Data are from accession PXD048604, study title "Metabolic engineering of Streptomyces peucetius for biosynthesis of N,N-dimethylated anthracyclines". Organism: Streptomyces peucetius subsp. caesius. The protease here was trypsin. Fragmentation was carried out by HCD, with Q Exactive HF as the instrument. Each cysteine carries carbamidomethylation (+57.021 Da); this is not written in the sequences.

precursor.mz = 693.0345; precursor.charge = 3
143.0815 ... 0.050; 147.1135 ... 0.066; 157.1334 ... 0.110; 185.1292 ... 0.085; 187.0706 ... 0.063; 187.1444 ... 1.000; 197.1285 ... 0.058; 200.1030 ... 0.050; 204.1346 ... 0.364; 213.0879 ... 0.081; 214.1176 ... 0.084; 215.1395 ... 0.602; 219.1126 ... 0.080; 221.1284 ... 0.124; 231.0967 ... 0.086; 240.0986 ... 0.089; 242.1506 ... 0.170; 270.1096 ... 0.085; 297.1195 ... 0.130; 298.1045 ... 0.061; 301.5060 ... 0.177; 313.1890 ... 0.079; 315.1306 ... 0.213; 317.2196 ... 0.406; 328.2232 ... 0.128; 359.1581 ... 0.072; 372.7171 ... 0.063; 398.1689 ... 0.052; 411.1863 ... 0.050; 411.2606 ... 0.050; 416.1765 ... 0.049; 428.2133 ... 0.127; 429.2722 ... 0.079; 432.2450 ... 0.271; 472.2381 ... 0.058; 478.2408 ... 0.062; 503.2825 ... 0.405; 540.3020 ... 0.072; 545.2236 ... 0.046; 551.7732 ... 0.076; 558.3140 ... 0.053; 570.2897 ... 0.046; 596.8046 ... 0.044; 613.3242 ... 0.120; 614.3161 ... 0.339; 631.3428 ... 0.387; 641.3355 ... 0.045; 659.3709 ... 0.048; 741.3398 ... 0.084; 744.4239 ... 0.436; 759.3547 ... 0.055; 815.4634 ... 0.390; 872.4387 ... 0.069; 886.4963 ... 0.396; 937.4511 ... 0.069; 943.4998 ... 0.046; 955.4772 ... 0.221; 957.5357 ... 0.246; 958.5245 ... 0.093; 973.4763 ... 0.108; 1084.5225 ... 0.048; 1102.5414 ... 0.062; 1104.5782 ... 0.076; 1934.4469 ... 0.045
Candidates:
1) TLLTEQGETFAAALQADLGK [99%]
Modified residues: none
Calculated monoisotopic mass: 2076.0739 Da
Bond coverage: 16 of 19
Stretches of unproven order: T1-L2, Q6-E8
Explained peaks: {"147.11": "y1", "204.13": "y2", "317.22": "y3", "432.25": "y4", "503.28": "y5", "631.34": "y6", "744.42": "y7", "372.72": "y7 2+", "815.46": "y8", "886.50": "y9", "957.54": "y10", "215.14": "b2", "328.22": "b3", "429.27": "b4", "558.31": "b5", "872.44": "b8", "973.48": "b9", "614.32": "y6-NH3", "197.13": "b2-H2O", "411.26": "b4-H2O", "540.30": "b5-H2O", "955.48": "b9-H2O", "1102.54": "b10-H2O", "187.14": "a2", "143.08": "AA internal", "157.13": "AL-CO internal", "185.13": "AL internal", "187.07": "GE internal", "200.10": "QA internal", "213.09": "TE-H2O internal", "214.12": "AAA internal", "219.11": "FA internal", "231.10": "TE internal", "242.15": "LQ internal", "297.12": "EQG-H2O internal", "313.19": "ALQ internal", "315.13": "EQG internal", "359.16": "TEQ internal", "416.18": "TEQG internal", "428.21": "LQAD internal", "472.24": "LTEQ internal"}